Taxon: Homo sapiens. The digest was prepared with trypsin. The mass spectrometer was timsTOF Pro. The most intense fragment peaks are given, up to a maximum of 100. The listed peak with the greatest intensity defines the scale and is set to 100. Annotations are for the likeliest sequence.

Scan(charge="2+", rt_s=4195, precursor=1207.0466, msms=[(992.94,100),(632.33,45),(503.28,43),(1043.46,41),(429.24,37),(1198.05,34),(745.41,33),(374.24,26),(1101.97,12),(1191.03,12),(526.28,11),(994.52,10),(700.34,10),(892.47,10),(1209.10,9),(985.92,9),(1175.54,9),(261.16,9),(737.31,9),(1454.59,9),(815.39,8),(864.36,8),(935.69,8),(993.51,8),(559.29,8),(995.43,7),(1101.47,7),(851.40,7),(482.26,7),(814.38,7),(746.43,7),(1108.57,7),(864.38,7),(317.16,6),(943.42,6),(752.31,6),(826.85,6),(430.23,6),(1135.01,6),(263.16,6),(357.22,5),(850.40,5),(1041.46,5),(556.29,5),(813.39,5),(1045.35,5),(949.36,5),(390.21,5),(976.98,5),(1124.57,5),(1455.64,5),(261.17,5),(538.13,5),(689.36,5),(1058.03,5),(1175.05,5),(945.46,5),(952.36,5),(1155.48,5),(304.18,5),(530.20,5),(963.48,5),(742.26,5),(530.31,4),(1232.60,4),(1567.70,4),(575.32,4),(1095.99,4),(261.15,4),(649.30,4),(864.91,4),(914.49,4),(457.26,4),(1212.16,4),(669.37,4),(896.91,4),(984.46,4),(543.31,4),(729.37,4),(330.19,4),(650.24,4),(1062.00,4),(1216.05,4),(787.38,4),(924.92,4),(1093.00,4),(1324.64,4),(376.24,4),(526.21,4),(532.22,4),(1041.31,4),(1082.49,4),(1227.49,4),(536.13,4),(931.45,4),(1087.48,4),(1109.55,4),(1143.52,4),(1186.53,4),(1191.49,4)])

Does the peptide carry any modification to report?
Yes, the peptide bears propionamide on C6 and oxidation on M9.

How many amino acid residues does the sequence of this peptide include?
It contains 20 residues.

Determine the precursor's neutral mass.
A neutral mass of 2412.079 Da follows from (m/z − 1.00728) × 2.

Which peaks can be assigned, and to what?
[(261.15, "y2"), (261.16, "internal FL"), (374.24, "y3"), (429.24, "b4"), (503.28, "y4"), (526.28, "b5"), (632.33, "y5"), (700.34, "b6"), (745.41, "y6"), (814.38, "b7"), (892.47, "y7"), (943.42, "b8"), (992.94, "y16++"), (993.51, "y8"), (1043.46, "y17++"), (1108.57, "y9"), (1175.05, "precursor-CH4SO++"), (1175.54, "precursor-CH4SO++ isotope"), (1198.05, "precursor-H2O++")]

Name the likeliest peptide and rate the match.
IVDTPC[Propionamide]NEM[Oxidation]NTDTFLEEINK
Reliability: 0.99
Competing matches: n/a

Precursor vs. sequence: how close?
Against the calculated m/z of 1207.0485, the error is -1.6 ppm.

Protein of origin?
Probable aminopeptidase NPEPL1 (NPEPL1, Q8NDH3), residues 184 to 203.